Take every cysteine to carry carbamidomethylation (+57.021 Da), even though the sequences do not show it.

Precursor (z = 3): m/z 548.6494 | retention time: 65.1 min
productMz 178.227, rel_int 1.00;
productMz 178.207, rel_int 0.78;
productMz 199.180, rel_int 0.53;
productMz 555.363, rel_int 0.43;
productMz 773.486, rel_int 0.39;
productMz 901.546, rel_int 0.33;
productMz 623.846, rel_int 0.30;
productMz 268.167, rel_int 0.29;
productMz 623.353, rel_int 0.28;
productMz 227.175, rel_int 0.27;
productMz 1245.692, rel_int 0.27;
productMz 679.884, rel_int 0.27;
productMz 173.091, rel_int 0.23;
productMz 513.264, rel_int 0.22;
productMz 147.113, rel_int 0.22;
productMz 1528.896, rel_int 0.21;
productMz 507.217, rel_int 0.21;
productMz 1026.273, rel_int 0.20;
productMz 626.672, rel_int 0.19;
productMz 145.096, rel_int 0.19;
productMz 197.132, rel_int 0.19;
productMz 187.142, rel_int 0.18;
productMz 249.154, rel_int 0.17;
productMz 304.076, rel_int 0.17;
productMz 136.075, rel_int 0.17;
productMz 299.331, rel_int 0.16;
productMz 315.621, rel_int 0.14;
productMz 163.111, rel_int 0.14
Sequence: ATIISEQQAK[GG]SLLK (95%)
Chemical formula: C71H126N20O24
Error: +0.6 ppm
Fragment ions:
m/z 773.486: y6+
m/z 901.546: y7+
m/z 268.167: b3-H2O+
m/z 623.353: y10++
m/z 1245.692: y10+
m/z 679.884: y11++
m/z 173.091: b2+
m/z 147.113: y1+
m/z 145.096: a2+
m/z 187.142: y3++

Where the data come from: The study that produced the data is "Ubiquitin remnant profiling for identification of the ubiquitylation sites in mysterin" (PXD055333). Derived from Homo sapiens. Experimental condition: strain: HEK293T; material: cells; extract: K-ε-GG ubiquitin remnant peptide enrichment. Enzymatic digestion was performed using trypsin. For these measurements the instrument was Orbitrap Fusion Lumos and fragmentation was done by HCD.